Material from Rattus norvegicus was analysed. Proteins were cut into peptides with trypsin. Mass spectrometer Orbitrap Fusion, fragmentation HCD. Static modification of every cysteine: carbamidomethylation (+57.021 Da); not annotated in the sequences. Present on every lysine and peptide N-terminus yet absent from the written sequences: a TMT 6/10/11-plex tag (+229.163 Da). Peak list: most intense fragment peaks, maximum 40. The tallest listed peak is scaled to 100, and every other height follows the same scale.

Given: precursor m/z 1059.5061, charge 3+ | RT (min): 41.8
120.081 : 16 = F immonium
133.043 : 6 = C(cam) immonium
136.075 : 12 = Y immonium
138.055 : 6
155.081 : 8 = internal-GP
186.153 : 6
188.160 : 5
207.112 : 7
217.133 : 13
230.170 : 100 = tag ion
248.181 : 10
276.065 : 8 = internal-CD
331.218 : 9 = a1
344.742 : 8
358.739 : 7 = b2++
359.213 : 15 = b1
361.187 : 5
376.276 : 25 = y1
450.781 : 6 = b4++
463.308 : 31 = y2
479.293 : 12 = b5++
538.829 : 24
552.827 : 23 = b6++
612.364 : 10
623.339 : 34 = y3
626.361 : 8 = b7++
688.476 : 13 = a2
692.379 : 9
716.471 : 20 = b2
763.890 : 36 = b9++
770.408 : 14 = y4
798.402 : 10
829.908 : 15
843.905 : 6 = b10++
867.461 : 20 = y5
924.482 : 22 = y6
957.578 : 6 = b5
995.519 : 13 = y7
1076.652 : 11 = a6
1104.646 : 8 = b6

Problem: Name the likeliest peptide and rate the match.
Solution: EKPSGFFCDCSSSAYAGPFCSK (0.99)

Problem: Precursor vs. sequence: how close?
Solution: A theoretical m/z of 1059.5080 puts the error at -1.8 ppm.

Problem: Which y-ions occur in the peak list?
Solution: y1, y2, y3, y4, y5, y6 and y7.

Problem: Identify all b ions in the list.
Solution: b1, b2, b4, b5, b6, b7, b9 and b10.

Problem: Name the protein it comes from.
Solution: Contactin associated protein family member 4 (Cntnap4, A0ABK0L7V6), residues 1013 to 1034.